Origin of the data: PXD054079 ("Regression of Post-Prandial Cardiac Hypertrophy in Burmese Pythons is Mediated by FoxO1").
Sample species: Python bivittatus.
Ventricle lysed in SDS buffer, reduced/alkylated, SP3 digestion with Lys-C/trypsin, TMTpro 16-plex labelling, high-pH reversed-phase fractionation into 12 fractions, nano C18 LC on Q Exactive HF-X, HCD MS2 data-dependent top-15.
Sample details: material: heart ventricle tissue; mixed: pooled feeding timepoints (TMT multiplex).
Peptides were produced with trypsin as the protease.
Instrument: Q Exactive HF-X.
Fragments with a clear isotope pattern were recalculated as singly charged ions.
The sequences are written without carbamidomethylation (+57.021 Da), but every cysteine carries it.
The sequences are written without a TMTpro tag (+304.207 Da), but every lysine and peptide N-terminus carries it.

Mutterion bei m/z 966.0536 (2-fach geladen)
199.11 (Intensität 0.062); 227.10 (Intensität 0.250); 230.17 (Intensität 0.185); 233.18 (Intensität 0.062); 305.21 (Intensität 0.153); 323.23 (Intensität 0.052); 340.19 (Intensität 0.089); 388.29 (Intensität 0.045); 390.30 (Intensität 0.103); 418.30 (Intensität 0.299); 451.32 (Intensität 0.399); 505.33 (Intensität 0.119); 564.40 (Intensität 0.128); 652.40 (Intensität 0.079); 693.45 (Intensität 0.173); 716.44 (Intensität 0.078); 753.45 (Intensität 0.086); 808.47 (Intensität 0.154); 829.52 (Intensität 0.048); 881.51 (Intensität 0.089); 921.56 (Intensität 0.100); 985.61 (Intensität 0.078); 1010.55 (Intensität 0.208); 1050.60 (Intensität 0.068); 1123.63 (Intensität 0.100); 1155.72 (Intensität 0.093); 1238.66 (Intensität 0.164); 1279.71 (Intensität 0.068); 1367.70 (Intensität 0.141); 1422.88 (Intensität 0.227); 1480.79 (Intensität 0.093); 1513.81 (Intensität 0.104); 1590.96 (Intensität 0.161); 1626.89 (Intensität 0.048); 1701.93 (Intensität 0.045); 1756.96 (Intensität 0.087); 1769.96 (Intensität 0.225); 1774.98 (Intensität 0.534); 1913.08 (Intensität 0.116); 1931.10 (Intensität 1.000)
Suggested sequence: LSFTQQ[Deamidated]IDELK
Estimated confidence: confident, 99%
Mods: deamidation on Q6
Molecular formula: C75[13C]14H145N15[15N]4O27
Calculated monoisotopic mass: 1930.0908 Da
Intensity explained: 61%
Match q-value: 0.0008
Protein match: Myosin heavy chain, cardiac muscle isoform isoform X3 (LOC103050634, A0A9F2QWV4)
Protein positions: 1396-1406
Species: Python bivittatus
Observed mass: 1930.093 Da
Residues the ladder does not order: none
Assignments: p+ (1931.10), y1+ (451.32), b1+ (418.30), b6+ (1010.55), y3+ (693.45), b8+ (1238.66), y4+ (808.47), intact tag (305.21), b9+ (1367.70), y2+ (564.40), b2+ (505.33), y10+ (1513.81), a1+ (390.30), b7+ (1123.63), y5+ (921.56), b10+ (1480.79), b5+ (881.51), b4+ (753.45), b3+ (652.40), y6+ (1050.60), y8+ (1279.71)